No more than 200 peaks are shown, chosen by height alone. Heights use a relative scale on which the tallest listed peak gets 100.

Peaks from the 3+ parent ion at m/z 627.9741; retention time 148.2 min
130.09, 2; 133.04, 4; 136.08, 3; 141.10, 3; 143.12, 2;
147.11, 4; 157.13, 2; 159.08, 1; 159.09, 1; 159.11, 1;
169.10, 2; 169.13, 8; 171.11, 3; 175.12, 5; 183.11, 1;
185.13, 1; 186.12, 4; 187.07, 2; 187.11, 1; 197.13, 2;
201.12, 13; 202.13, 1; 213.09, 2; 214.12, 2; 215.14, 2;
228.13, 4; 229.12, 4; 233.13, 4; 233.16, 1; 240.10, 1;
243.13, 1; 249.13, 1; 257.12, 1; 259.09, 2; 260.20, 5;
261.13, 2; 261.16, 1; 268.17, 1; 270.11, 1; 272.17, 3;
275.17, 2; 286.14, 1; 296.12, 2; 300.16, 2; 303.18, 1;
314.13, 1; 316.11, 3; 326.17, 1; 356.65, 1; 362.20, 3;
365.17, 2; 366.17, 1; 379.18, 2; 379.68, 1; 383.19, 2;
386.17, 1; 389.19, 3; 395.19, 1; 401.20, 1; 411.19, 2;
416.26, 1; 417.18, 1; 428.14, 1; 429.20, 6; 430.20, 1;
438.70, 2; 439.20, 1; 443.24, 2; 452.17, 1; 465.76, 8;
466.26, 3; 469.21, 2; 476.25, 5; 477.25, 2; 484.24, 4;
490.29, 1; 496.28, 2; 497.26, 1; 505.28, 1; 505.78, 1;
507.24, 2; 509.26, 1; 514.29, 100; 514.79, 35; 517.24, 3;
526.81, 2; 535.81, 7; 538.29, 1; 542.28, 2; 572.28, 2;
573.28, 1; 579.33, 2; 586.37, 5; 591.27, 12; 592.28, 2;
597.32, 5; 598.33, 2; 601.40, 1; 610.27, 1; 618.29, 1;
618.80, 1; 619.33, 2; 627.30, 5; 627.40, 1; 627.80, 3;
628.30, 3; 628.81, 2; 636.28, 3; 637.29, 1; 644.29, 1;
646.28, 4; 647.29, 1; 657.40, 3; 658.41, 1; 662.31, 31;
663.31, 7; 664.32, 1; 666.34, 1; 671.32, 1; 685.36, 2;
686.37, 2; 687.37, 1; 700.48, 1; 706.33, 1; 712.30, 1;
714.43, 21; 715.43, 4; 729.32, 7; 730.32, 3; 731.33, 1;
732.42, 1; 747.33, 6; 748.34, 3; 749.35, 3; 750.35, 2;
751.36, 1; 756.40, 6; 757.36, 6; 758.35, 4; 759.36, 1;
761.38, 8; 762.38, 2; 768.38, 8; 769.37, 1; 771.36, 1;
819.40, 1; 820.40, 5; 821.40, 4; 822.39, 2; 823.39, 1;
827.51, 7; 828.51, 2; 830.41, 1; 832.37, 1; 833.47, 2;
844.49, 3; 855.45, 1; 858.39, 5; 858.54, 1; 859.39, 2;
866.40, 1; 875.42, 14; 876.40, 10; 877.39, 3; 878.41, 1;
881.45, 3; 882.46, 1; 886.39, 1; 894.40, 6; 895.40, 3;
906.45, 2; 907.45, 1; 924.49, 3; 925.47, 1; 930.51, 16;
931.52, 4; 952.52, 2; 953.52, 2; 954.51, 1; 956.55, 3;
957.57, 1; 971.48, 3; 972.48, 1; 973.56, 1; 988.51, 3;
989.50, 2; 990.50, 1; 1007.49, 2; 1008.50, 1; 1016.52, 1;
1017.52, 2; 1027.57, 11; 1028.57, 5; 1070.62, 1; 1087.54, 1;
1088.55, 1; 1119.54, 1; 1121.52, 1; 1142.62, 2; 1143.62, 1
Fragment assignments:
- y(1), 147.11
- y(3), 275.17
- y(4), 362.20
- y(5), 476.25
- y(6), 591.27
- y(7), 662.31
- y(8), 761.38
- y(9), 875.42
- y(10), 988.51
- b(2), 261.13
- b(3), 389.19
- b(4), 517.24
- b(5), 646.28
- b(6), 747.33
- b(7), 894.40
- b(8), 1007.49
- y(1)-NH3, 130.09
- y(2)-NH3, 201.12
- y(7)-H2O, 644.29
- y(9)-NH3, 858.39
- y(10)-NH3, 971.48
- b(2)-CH4SO, 197.13
- b(6)-H2O, 729.32
- b(7)-CH4SO, 830.41
- a(2), 233.13
- a(5), 618.29
- a(7), 866.40
- internal QQE, 386.17
- y(2)-NH3 13C, 202.13
- y(5) 13C, 477.25
- y(6) 13C, 592.28
- b(5) 13C, 647.29
- y(7) 13C, 663.31
- y(7) 13C2, 664.32
- b(6)-H2O 13C, 730.32
- b(6)-H2O 13C2, 731.33
- b(6) 13C, 748.34
- y(8) 13C, 762.38
- y(9)-NH3 13C, 859.39
- b(7) 13C, 895.40
- y(10)-NH3 13C, 972.48
- b(8) 13C, 1008.50
Proposed sequence: M(ox)IQQETFLNVADNSGAK [0.99]
Modified residues: oxidation on M1
Chemical formula: C79H128N22O29S
Calculated monoisotopic mass: 1880.8938 Da
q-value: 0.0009
Precursor neutral mass: 1880.900 Da
Order taken from the database: M1-I2, G15-A16

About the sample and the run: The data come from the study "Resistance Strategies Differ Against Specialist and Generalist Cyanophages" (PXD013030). Recorded for this sample: organism: Synechococcus; treatment: cyanophage infection. The digest was prepared with trypsin. Fragment spectra were generated by HCD and measured on Q Exactive.